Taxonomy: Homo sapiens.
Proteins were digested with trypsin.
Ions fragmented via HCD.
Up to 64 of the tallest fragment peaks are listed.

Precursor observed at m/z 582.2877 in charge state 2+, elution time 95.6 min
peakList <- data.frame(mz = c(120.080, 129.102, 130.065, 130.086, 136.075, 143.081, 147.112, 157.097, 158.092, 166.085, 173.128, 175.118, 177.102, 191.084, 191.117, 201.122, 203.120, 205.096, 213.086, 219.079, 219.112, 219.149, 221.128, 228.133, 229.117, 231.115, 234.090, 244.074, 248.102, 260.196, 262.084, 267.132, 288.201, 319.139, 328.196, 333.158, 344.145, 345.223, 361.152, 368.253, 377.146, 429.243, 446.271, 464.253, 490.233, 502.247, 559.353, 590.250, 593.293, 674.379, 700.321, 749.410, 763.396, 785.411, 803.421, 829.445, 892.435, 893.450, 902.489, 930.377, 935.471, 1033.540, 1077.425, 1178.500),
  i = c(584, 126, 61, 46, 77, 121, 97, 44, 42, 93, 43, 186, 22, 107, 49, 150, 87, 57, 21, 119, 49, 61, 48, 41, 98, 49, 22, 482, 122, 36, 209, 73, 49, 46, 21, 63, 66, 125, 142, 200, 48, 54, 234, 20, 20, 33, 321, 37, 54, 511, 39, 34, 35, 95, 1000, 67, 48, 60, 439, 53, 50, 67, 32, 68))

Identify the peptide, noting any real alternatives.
{"(carb)-SMVEDITGLR": "near certain"}

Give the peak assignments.
y(7) at 803.421, y(6) at 674.379, b(2)-18 at 244.074, y(8) at 902.489, y(5) at 559.353, y(4) at 446.271, b(2) at 262.084, y(1) at 175.118, int(VE-28) at 201.122, b(3) at 361.152, y(3) at 345.223, int(VE) at 229.117, y(7)-18 at 785.411, int(MV-28) at 203.120, int(VED) at 344.145, a(3) at 333.158, y(4)-17 at 429.243, int(MV) at 231.115, y(2) at 288.201, y(1)-17 at 158.092, a(2) at 234.090, y(3)-17 at 328.196

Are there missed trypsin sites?
No missed cleavages.

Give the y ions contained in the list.
y1, y2, y3, y4, y5, y6, y7 and y8.

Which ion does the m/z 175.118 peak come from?
What appears at m/z 175.118 is y(1), namely the last residue (R), charge 1+.

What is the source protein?
Desmoplakin (DSP, P15924), residues 2792 to 2801.